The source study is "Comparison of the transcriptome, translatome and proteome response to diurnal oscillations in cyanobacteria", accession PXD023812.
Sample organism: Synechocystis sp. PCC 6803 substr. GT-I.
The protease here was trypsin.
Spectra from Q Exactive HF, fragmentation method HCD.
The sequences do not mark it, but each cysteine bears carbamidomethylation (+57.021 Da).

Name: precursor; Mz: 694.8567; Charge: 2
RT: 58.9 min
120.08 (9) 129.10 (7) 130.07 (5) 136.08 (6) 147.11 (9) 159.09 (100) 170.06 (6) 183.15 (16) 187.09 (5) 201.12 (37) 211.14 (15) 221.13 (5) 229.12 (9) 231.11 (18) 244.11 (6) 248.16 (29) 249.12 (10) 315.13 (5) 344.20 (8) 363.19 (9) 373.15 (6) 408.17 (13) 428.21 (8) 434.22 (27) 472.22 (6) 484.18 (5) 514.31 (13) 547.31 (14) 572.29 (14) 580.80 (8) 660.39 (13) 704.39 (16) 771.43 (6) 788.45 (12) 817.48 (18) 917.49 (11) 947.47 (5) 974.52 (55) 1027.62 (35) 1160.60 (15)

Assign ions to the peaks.
y1-18 129.10, y1 147.11, Imm-W 159.09, a2 201.12, b2 229.12, int WG 244.11, y2 248.16, int GEQ 315.13, y3 363.19, int WGE 373.15, int GEQL 428.21, y4 434.22, b4 472.22, y5 547.31, y10-17(2+) 572.29, y10(2+) 580.80, y6 660.39, y7-17 771.43, y7 788.45, y8 917.49, y9 974.52, y10 1160.60

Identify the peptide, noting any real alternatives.
N[Deamidated]LWGEQLIADTK, probability 0.98

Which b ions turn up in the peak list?
b2 and b4.